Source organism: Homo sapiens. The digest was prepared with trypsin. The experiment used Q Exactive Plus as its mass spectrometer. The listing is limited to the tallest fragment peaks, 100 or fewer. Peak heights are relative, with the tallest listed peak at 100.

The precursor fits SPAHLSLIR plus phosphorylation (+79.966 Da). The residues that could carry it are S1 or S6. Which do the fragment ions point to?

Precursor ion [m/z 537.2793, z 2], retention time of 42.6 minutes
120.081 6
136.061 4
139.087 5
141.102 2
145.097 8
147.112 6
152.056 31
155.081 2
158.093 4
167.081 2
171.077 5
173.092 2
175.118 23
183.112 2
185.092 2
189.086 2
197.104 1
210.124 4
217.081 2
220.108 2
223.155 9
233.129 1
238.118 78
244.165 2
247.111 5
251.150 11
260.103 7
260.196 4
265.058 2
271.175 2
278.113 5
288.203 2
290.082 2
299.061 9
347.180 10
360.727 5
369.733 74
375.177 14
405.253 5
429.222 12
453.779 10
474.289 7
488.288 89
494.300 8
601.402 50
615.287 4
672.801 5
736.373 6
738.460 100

It is on S1, making the peptide S[Phospho]PAHLSLIR. The assignment to S1 agrees with y(6)++ at 369.733, y(5) at 601.402 and y(6) at 738.460, while the assignment to S6 does not.

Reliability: 99%
Annotation: y(6) at 738.460 | precursor-H3PO4++ at 488.288 | b(3)-H3PO4 at 238.118 | y(6)++ at 369.733 | y(5) at 601.402 | y(1) at 175.118 | b(4)-H3PO4 at 375.177 | HL internal at 251.150 | y(8)++ at 453.779 | HL-CO internal at 223.155 | y(7)++ at 405.253 | y(6)-H2O++ at 360.727 | y(1)-NH3 at 158.093 | b(2) at 265.058 | b(2)-H3PO4 at 167.081 | y(2) at 288.203 | y(2)-NH3 at 271.175